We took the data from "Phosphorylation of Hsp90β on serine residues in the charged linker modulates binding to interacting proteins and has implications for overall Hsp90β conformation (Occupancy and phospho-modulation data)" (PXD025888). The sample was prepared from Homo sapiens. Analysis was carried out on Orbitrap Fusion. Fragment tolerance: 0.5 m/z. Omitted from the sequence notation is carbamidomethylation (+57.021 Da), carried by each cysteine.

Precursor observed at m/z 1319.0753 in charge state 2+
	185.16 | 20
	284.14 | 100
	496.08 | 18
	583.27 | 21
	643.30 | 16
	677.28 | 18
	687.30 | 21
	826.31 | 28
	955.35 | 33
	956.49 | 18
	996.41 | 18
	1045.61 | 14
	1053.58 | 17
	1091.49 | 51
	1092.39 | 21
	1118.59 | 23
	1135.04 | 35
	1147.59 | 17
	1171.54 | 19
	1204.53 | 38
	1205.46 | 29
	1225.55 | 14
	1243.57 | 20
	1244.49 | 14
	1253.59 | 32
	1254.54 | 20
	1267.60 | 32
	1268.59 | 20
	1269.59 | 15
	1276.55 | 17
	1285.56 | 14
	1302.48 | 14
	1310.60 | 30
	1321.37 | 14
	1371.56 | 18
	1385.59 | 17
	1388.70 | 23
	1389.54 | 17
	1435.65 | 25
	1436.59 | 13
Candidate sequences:
- TGEDEDEEDNDALLK(+8)ENESPDVR(+10) (99%)
Share of listed intensity explained: 48% | Protein's organism: Homo sapiens | Precursor neutral mass: 2636.136 Da | Stretches of unproven order: T1-E5, E7-D11, A12-L13, N17-E18, P20-D21
Peak identities:
	185.16 | 20 "y1"
	284.14 | 100 "y2"
	496.08 | 18 "y4"
	583.27 | 21 "y5"
	643.30 | 16 "?"
	677.28 | 18 "?"
	687.30 | 21 "?"
	826.31 | 28 "y7"
	955.35 | 33 "y8"
	956.49 | 18 "y8 13C"
	996.41 | 18 "y17²⁺"
	1045.61 | 14 "?"
	1053.58 | 17 "y18²⁺"
	1091.49 | 51 "y9"
	1092.39 | 21 "y9 13C"
	1118.59 | 23 "?"
	1135.04 | 35 "?"
	1147.59 | 17 "?"
	1171.54 | 19 "?"
	1204.53 | 38 "y10"
	1205.46 | 29 "y10 13C"
	1225.55 | 14 "?"
	1243.57 | 20 "?"
	1244.49 | 14 "?"
	1253.59 | 32 "?"
	1254.54 | 20 "?"
	1267.60 | 32 "?"
	1268.59 | 20 "?"
	1269.59 | 15 "?"
	1276.55 | 17 "?"
	1285.56 | 14 "?"
	1302.48 | 14 "?"
	1310.60 | 30 "?"
	1321.37 | 14 "?"
	1371.56 | 18 "?"
	1385.59 | 17 "?"
	1388.70 | 23 "y12"
	1389.54 | 17 "y12 13C"
	1435.65 | 25 "?"
	1436.59 | 13 "?"